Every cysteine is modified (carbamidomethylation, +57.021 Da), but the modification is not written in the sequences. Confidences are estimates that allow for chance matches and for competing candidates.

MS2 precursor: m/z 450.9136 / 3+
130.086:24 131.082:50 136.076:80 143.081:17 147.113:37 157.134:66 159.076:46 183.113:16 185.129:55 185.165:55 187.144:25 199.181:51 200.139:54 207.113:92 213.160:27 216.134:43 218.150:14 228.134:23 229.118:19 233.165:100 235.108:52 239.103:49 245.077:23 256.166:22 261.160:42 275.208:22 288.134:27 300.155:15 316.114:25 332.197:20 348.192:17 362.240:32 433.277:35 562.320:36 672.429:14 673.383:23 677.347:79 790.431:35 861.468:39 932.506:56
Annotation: 147.11: y(1) +K, 261.16: y(2) +N, 131.08: y(2)^2, 861.47: b(7), 932.51: b(8) +A, 130.09: y(1)-NH3, 199.18: a(2), 136.08: immonium Y
Top candidate: LLTLYQEATGNK [0.40]
Precursor neutral mass: 1349.719 Da

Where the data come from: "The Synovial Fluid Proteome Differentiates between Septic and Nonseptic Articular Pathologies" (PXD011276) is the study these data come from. The sample derives from Equus caballus. Sample details: material: synovial fluid; health: osteoarthritis; extract: ProteoMiner low-abundance protein enrichment, on-bead tryptic digest. The sample was digested using trypsin. Instrument of acquisition: Q Exactive.